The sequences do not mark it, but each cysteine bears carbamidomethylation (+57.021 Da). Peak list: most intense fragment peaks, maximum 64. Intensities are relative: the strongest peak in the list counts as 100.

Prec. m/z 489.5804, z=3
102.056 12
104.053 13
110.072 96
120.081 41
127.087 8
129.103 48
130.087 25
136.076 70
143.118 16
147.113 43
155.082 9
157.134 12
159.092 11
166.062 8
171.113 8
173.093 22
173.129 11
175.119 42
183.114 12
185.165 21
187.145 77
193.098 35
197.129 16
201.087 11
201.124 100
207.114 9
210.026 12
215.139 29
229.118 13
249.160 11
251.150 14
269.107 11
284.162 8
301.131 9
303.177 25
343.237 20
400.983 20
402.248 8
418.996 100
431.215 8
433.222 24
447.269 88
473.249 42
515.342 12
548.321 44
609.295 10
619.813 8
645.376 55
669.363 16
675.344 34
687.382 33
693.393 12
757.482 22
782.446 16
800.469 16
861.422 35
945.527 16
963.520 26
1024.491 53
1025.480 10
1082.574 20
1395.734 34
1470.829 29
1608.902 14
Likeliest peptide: DITIYWGGREEK (confidence 90%)
Modifications: none; Molecular formula: C66H99N17O21; Calculated monoisotopic mass: 1465.7201 Da; Precursor error: -0.5 ppm; Matched intensity: 27%; Backbone bonds with an ion: 5 of 11; Residues whose order the peaks leave open: D1-I2, T3-I4, G7-E11
Ion assignments:
147.113 y(1)
675.344 y(6)
861.422 y(7)
431.215 y(7) 2+
1024.491 y(8)
619.813 y(10) 2+
229.118 b(2)
129.103 y(1)-H2O
130.087 y(1)-NH3
201.124 a(2)
301.131 internal-WGG
102.056 imm E
136.076 imm Y
159.092 imm W

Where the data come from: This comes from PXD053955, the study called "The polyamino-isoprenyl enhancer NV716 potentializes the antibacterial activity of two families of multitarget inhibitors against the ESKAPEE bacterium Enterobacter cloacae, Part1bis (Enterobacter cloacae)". Organism(s): Enterobacter cloacae. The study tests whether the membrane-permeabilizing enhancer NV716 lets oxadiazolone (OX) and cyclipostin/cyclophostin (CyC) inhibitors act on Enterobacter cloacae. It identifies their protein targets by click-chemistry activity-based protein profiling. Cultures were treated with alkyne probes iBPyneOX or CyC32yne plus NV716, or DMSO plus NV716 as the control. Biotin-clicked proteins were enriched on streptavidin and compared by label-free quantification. The sample: strain: ATCC 23355; material: cell lysate; extract: streptavidin enrichment of click-labelled proteins. The proteins had been digested by trypsin. Instrument | Q Exactive Plus. Note that fragments of known charge are reported as if singly charged.